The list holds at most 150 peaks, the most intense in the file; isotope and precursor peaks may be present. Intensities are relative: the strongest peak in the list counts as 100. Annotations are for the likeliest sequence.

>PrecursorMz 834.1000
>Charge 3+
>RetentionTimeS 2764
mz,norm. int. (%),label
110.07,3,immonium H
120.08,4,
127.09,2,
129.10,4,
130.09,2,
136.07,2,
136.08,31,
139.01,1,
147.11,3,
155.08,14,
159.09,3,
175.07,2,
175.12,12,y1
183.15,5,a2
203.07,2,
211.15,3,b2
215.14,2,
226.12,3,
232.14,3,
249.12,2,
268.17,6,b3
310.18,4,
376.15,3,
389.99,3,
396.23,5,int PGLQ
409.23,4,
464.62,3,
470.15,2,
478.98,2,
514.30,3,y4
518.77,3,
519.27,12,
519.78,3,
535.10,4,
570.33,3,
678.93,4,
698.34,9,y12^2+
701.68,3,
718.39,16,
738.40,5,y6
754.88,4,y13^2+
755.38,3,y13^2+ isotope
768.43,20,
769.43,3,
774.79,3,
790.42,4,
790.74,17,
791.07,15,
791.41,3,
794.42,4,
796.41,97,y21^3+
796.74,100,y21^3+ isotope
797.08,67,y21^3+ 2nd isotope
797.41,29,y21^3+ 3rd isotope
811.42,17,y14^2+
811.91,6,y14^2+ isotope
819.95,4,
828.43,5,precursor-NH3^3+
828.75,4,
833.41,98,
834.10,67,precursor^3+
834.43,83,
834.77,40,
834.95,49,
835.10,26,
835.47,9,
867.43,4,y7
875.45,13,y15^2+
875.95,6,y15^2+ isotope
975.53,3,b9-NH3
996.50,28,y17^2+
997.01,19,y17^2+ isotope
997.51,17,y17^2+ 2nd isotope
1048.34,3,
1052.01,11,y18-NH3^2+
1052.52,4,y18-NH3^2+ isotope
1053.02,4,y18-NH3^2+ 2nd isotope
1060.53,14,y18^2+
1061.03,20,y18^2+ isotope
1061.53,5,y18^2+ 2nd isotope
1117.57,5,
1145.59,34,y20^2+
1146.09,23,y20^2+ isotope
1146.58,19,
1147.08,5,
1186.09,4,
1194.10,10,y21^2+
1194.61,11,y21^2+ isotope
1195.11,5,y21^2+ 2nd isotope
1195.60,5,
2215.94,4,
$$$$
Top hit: IPGLQNQQLLGERGEEHSPLER
Confidence: 90%
Other contenders: -
Precursor mass error: -1.9 ppm | Explained intensity: 54% | Backbone bonds with an ion: 13 of 21 | Organism: Homo sapiens

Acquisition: Sample origin: Homo sapiens. The experiment used HCD for fragmentation.